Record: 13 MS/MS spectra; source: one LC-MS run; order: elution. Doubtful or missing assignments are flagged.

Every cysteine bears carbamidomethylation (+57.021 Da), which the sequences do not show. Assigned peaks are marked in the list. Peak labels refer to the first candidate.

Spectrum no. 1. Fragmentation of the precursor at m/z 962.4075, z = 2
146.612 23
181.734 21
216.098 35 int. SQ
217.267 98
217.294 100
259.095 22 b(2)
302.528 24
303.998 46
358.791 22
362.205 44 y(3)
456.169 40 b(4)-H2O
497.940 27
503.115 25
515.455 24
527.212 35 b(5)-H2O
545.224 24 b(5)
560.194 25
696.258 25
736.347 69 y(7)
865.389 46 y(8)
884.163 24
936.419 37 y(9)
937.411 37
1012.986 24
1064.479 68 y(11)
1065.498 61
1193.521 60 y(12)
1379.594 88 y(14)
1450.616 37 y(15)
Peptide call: EESQAGEEGAAEGTSETNK
Estimated probability: 99%

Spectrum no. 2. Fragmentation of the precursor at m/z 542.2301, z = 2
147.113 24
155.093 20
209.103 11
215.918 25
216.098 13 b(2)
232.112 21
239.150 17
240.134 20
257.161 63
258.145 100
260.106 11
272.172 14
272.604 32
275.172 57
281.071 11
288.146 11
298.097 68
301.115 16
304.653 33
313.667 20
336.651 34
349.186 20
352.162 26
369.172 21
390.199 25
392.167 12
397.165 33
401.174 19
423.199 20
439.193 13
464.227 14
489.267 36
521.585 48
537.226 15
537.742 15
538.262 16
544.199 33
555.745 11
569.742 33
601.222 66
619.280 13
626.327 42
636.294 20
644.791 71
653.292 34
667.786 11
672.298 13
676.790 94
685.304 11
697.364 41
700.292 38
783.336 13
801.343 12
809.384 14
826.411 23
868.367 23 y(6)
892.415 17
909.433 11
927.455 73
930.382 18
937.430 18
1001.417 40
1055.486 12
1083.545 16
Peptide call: SQECFQER
Estimated probability: 60%

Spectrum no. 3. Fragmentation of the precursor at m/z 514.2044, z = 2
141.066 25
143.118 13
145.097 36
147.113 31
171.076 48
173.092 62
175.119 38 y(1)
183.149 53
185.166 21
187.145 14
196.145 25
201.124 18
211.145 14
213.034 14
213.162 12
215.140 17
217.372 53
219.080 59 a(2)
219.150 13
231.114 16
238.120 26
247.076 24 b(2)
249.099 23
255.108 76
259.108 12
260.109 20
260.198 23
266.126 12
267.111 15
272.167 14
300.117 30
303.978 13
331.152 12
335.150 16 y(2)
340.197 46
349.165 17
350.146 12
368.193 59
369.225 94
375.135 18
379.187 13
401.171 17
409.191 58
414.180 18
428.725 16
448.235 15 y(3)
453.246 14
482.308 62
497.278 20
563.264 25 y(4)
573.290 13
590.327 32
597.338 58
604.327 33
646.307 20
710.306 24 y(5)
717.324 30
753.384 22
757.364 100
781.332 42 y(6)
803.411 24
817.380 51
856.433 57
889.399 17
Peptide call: DMAM[Oxidation]DICR
Estimated probability: 90%
Likely interfering peptide: TAVCDIPPR (2+), giving 173.092 b(2), 369.225 y(3), 482.308 y(4), 597.338 y(5), 757.364 y(6), 856.433 y(7)

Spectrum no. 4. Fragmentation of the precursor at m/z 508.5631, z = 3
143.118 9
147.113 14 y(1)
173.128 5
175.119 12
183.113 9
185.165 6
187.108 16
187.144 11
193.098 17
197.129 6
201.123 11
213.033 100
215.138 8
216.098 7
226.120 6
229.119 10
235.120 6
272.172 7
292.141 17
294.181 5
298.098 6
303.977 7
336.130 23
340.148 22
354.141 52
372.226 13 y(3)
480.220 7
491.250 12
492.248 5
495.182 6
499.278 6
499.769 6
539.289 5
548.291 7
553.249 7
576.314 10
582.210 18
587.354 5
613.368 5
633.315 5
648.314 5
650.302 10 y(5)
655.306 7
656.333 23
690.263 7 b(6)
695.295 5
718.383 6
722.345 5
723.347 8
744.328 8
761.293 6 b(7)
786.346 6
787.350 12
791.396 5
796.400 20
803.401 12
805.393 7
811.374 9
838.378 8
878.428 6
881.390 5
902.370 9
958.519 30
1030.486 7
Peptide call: KSDEDDALMM[Oxidation]PQK
Estimated probability: 50%
Not ruled out: KSDEDDALM[Oxidation]MPQK, 40%
These differ only in where the modification sits.

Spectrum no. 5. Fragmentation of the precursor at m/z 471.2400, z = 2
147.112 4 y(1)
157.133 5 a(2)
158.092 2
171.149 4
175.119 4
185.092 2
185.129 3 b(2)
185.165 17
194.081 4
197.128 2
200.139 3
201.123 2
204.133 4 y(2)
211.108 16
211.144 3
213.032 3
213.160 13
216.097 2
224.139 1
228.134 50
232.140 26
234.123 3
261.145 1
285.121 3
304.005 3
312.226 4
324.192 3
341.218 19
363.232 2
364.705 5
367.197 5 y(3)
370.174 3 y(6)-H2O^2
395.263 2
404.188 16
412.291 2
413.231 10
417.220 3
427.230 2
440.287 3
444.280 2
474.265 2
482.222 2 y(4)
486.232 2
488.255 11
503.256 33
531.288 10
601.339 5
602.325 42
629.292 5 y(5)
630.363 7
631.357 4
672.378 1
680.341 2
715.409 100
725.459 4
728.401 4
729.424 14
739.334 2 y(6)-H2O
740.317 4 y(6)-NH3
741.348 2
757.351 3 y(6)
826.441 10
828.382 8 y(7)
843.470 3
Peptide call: LAQFDYGK
Estimated probability: 90%

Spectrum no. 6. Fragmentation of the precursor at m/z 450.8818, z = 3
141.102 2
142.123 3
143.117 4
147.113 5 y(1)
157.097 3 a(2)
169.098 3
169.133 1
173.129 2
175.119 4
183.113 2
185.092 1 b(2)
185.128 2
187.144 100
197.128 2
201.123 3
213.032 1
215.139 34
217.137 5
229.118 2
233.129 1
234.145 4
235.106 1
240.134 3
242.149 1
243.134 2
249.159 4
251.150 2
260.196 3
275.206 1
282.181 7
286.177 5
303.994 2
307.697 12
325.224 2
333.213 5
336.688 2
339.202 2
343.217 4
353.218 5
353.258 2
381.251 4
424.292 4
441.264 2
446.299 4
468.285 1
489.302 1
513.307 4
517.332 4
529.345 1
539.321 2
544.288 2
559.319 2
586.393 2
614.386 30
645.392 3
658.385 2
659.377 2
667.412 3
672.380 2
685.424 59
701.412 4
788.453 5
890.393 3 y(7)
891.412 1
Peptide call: SPYITDFDHQK
Estimated probability: 90%
Likely interfering peptide: TIAPALVSK (2+), giving 215.139 b(2), 234.145 y(2), 286.177 b(3), 333.213 y(3), 446.299 y(4), 517.332 y(5), 614.386 y(6), 685.424 y(7)

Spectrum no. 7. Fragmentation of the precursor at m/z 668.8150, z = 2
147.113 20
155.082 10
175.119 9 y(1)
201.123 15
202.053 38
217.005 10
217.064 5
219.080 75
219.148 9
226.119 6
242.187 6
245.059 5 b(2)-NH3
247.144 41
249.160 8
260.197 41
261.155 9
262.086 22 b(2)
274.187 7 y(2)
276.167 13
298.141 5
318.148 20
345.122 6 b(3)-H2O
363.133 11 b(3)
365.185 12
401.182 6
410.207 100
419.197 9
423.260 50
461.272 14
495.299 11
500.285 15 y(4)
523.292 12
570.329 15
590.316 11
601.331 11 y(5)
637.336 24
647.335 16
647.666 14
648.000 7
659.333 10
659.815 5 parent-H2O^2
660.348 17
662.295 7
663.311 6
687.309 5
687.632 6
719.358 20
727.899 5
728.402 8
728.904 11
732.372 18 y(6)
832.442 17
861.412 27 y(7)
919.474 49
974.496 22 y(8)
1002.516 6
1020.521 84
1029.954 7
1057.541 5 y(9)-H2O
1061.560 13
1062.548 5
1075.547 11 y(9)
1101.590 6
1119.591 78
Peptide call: M[Oxidation]NTLEMTPEVR
Estimated probability: 90%
Likely interfering peptide: AM[Oxidation]VTSLEESLNK (2+), giving 147.113 y(1), 219.080 b(2), 261.155 y(2), 318.148 b(3), 419.197 b(4), 461.272 y(4), 590.316 y(5), 719.358 y(6), 832.442 y(7), 919.474 y(8), 1020.521 y(9), 1119.591 y(10)

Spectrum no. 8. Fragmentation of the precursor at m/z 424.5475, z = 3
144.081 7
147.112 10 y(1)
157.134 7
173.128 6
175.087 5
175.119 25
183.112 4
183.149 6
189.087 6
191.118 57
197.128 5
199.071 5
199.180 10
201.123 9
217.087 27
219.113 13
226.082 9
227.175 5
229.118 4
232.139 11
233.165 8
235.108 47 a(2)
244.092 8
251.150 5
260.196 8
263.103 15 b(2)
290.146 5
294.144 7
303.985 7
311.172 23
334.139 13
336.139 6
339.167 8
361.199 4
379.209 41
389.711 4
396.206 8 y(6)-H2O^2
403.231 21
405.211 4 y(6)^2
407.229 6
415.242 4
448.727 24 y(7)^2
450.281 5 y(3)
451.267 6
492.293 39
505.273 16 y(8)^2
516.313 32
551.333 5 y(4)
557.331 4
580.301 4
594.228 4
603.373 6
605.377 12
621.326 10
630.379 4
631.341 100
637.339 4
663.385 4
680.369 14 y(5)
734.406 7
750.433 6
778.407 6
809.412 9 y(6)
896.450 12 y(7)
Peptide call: DFLSEETFRK
Estimated probability: 99%

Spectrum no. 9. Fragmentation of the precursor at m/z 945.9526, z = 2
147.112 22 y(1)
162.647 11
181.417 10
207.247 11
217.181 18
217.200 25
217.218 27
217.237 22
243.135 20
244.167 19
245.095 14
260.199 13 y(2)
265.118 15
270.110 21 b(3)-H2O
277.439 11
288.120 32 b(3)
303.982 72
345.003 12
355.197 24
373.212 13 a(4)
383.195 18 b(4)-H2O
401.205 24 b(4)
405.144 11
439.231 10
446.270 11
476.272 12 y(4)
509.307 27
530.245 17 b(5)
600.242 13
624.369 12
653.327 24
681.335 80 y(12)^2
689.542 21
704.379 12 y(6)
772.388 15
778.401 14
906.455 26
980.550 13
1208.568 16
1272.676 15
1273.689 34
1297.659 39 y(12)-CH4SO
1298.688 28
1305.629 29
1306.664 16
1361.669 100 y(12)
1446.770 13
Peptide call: ESALEPM[Oxidation]NGEIIDDTLK
Estimated probability: 90%

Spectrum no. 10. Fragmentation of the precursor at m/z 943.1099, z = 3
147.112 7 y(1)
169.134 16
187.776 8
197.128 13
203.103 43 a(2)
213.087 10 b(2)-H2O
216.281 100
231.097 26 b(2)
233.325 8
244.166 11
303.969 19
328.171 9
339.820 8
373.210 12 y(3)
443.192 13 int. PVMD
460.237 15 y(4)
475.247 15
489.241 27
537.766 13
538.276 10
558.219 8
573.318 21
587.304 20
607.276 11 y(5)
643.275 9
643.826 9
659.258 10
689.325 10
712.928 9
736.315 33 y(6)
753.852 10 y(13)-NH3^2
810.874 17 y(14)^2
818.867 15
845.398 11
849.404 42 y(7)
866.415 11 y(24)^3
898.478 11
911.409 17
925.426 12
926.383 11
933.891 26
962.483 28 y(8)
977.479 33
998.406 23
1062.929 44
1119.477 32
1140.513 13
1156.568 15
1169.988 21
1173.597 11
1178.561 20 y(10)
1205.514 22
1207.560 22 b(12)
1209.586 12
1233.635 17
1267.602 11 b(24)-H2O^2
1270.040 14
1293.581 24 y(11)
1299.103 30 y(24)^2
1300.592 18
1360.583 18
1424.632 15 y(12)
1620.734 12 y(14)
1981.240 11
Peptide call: TEPGTATNHQGLPVMDSEILEM[Oxidation]SPEK
Estimated probability: 90%

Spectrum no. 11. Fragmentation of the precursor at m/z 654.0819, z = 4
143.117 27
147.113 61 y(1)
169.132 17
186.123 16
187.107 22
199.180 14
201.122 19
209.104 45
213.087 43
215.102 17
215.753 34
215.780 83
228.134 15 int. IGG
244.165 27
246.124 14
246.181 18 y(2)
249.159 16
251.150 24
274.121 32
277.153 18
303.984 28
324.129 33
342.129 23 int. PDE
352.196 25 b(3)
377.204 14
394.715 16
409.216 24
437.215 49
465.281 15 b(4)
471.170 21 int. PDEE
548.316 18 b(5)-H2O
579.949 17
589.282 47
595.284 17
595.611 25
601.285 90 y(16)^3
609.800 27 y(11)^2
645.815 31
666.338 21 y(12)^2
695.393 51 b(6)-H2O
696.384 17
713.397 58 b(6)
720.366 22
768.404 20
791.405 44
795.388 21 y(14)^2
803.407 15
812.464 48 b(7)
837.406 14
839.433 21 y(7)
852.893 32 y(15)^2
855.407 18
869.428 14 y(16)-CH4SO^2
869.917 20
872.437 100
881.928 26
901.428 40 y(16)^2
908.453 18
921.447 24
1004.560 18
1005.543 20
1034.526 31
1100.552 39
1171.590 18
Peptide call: TIHLTFVPDEEIGGHQGM[Oxidation]ELFVK
Estimated probability: 99%

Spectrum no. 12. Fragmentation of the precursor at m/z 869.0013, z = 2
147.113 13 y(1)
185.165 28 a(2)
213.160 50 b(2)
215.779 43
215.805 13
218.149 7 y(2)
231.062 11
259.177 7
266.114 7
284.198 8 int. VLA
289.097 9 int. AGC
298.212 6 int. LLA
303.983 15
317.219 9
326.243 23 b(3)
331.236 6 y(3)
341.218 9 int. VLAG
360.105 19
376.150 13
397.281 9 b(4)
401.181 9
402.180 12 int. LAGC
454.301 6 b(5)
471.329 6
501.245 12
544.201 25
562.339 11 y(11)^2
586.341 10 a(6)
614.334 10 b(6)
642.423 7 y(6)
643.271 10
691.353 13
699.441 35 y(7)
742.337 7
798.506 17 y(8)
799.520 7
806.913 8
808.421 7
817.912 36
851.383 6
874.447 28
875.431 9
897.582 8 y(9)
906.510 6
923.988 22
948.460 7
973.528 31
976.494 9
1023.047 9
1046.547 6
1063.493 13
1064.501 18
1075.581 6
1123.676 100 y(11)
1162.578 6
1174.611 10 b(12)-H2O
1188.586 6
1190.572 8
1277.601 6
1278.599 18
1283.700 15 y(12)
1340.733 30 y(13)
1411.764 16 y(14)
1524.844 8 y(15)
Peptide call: IVLAGCPEVVGPTLLAK
Estimated probability: 99%

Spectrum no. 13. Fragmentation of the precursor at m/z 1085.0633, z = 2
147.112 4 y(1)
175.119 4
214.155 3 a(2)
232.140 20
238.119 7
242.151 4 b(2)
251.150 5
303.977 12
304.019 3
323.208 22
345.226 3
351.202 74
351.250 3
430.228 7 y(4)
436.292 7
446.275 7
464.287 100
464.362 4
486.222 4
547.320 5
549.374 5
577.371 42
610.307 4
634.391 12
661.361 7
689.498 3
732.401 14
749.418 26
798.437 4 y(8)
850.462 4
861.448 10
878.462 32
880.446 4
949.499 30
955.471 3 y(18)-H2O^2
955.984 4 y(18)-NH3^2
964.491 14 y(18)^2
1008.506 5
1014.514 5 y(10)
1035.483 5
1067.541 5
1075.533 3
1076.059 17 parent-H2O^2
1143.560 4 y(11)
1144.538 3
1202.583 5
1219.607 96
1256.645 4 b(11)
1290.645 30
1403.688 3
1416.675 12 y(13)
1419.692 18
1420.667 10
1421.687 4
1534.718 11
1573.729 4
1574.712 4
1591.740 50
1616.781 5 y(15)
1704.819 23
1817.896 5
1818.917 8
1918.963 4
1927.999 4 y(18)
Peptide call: QLPLTSICLETDSPALGPEK
Estimated probability: 90%

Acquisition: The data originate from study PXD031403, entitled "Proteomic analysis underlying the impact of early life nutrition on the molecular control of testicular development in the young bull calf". In terms of species, the sample is from Bos taurus. Testis tissue homogenized, digested with PreOmics iST kit; label-free DDA on Q Exactive HF-X with M-Class UPLC, C18 column, 85 min gradient. Conditions of this sample: material: testes parenchyma. Protease for the digest: trypsin. Fragmentation mode: HCD.